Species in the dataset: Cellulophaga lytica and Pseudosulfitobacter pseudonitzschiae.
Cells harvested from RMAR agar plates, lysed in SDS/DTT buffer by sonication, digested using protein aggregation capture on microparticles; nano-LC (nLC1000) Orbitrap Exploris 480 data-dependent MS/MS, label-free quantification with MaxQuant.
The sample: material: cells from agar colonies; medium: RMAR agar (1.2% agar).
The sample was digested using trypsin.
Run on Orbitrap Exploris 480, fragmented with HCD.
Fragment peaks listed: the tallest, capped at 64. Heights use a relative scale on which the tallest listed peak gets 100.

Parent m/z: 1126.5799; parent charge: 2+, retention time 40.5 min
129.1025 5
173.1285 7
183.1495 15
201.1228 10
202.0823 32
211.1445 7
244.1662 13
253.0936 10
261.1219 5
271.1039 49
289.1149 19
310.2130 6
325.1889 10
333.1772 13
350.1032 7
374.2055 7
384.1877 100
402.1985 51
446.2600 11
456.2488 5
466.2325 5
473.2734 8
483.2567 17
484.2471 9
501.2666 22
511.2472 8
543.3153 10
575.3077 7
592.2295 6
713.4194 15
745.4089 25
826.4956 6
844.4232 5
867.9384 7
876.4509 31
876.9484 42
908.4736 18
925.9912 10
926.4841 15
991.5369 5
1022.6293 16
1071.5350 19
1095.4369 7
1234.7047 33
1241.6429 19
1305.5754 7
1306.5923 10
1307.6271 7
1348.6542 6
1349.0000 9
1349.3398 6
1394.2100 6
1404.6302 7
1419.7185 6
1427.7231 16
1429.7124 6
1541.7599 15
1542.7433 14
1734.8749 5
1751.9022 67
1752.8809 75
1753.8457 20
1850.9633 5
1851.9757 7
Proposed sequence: NSSIVPINGEGLYYGLEIGEK (confidence 99%)
Molecular formula: C101H158N24O34
Theoretical neutral mass: 2251.1372 Da
Precursor error: +3.6 ppm
Explained intensity: 67%
Cleavages seen: 13 of 20
Protein match: RagB/SusD domain-containing protein (Celly_2490, F0RI26)
Location: 347-367
Taxon: Cellulophaga lytica
Precursor neutral mass: 2251.145 Da
Fragment ions:
  333.1772 y3+
  446.2600 y4+
  575.3077 y5+
  745.4089 y7+
  908.4736 y8+
  1071.5350 y9+
  1241.6429 y11+
  1427.7231 y13+
  1541.7599 y14+
  1751.9022 y16+
  876.4509 y16++
  1850.9633 y17+
  925.9912 y17++
  202.0823 b2+
  289.1149 b3+
  402.1985 b4+
  501.2666 b5+
  129.1025 y1-H2O+
  1734.8749 y16-NH3+
  867.9384 y16-NH3++
  271.1039 b3-H2O+
  384.1877 b4-H2O+
  483.2567 b5-H2O+
  484.2471 b5-NH3+
  261.1219 a3+
  374.2055 a4+
  473.2734 a5+
  173.1285 internal SI-CO
  183.1495 internal PI-CO
  201.1228 internal SI
  211.1445 internal PI
  310.2130 internal IVP
  325.1889 internal PIN
  876.9484 y16++ isotope
  1851.9757 y17+ isotope